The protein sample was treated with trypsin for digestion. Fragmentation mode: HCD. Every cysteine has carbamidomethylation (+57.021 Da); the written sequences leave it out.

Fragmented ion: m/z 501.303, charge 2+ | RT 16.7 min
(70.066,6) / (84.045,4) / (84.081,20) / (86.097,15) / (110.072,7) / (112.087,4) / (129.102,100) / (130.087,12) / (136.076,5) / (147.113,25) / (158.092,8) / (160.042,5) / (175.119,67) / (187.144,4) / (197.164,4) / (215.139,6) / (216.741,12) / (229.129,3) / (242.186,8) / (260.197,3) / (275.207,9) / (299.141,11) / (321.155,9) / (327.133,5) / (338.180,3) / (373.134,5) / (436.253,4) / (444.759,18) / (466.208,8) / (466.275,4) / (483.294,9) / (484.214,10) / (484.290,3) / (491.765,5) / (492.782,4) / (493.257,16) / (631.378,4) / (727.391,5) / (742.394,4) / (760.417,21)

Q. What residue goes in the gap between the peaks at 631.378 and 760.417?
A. The match is glutamate (E): gap 129.039, residue mass 129.043.

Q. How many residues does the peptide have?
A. Its length is 8 residues.

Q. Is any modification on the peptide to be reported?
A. The answer is no.

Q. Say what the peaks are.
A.
147.113 → y1 +K
275.207 → y2 +K
631.378 → y5 +DQI
760.417 → y6 +E
444.759 → y7 2+ +K
242.186 → b2 +LK
727.391 → b6
129.102 → y1-H2O
130.087 → y1-NH3
436.253 → y7-NH3 2+
492.782 → precursor-NH3 2+
373.134 → int EDQ
84.045 → Imm-E-H2O
84.081 → Imm-K-NH3
86.097 → Imm-L/I

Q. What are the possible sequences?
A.
1. LKEDQIKK (almost certain)

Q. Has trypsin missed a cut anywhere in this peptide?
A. missed=2; after K2 and K7.

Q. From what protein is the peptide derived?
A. Hexokinase HKDC1 (Hkdc1, Q91W97), residues 14 to 21.